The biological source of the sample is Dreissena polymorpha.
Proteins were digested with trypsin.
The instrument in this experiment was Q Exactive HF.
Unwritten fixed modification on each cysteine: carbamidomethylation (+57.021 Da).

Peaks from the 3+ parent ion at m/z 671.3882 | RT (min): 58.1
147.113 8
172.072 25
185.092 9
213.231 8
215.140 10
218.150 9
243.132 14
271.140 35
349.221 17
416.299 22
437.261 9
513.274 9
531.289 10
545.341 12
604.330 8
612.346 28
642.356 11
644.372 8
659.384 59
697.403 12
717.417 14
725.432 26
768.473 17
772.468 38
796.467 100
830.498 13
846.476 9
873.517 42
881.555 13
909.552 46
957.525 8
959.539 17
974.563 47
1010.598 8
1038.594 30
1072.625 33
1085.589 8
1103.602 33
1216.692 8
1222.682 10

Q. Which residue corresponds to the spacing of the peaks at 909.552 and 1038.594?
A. Gap 129.042: glutamate (E), residue mass 129.043.

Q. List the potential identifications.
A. VLRNELALETTLNEIRK (prob. 99%)

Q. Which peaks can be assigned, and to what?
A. 796.47 [b7]; 659.38 [y5]; 974.56 [y8]; 909.55 [b8]; 873.52 [y7]; 772.47 [y6]; 1103.60 [y9]; 1038.59 [b9]; 612.35 [b5]; 725.43 [b6]; 416.30 [y3]; 768.47 [a7]; 243.13 [internal-EL]; 881.56 [a8]; 545.34 [y4]; 642.36 [y5-NH3]; 215.14 [internal-TL]; 1222.68 [b11-H2O]; 437.26 [y7++]; 846.48 [b15-H2O++]; 513.27 [internal-LRNE]; 1216.69 [y10]; 147.11 [y1]; 1085.59 [y9-H2O]; 1010.60 [a9]; 644.37 [y11++]
Apparently also in the isolation window: NGVLEIIKEEAK/2 at m/z 671.88, with 172.07 [b2]; 218.15 [y2]; 271.14 [b3]; 604.33 [y5]; 717.42 [y6]; 830.50 [y7]; 959.54 [y8]; 1072.63 [y9]